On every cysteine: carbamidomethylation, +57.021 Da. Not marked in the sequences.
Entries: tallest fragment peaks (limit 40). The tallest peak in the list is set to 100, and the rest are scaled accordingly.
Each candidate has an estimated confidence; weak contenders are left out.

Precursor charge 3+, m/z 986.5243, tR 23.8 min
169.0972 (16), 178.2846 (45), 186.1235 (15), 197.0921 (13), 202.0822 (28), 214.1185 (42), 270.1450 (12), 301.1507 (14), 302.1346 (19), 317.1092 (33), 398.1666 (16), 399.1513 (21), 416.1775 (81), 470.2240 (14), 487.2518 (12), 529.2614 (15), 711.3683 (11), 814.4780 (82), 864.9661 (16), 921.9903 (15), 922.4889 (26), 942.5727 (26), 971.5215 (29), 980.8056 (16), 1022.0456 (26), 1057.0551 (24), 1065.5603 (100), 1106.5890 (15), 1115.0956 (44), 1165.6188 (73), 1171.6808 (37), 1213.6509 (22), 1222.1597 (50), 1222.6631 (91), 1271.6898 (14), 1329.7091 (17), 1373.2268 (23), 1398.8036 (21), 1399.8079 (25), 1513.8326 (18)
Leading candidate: VNSDVLTVSTVNSQDQVTQKPLRDSVK - 0.99
Elemental formula: C124H213N37O46 | Monoisotopic mass: 2956.5465 Da | Mass error: +1.5 ppm | Intensity explained: 86% | Bond coverage: 16 of 26 | From protein: DNA-binding protein Fis (fis, P0A6R5) | Location: 6-32 | Protein's organism: Escherichia coli | Neutral mass: 2956.551 Da | Order taken from the database: V1-N2, S13-Q14, Q16-V17, T18-Q19, P21-K27
Peaks accounted for: 186.1235 [a2]; 197.0921 [b2-NH3]; 202.0822 [NS internal]; 214.1185 [b2]; 301.1507 [b3]; 302.1346 [SDV internal]; 317.1092 [NSD internal]; 398.1666 [b4-H2O]; 399.1513 [b4-NH3]; 416.1775 [b4]; 711.3683 [b7-H2O]; 814.4780 [y7]; 864.9661 [y15(2+)]; 921.9903 [y16(2+)]; 922.4889 [y16(2+) isotope]; 942.5727 [y8]; 971.5215 [y17(2+)]; 1022.0456 [y18(2+)]; 1057.0551 [y19-NH3(2+)]; 1065.5603 [y19(2+)]; 1106.5890 [y20-NH3(2+)]; 1115.0956 [y20(2+)]; 1165.6188 [y21(2+)]; 1171.6808 [y10]; 1213.6509 [y22-NH3(2+)]; 1222.1597 [y22(2+)]; 1222.6631 [y22(2+) isotope]; 1271.6898 [y23(2+)]; 1398.8036 [y12]; 1399.8079 [y12 isotope]; 1513.8326 [y13]

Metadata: Organism(s): Escherichia coli. Sample details: run type: fraction series; strain: K12; material: affinity pull-down eluate from cell lysate; genotype: SPA-tagged yacL; treatment: anti-FLAG pull-down, bait YacL; extract: sulfo-SDA crosslinked tryptic peptides, peptide size exclusion fraction; fraction: SEC fraction 07. The digestion used trypsin. Measurements were performed with Orbitrap Fusion Lumos as the instrument.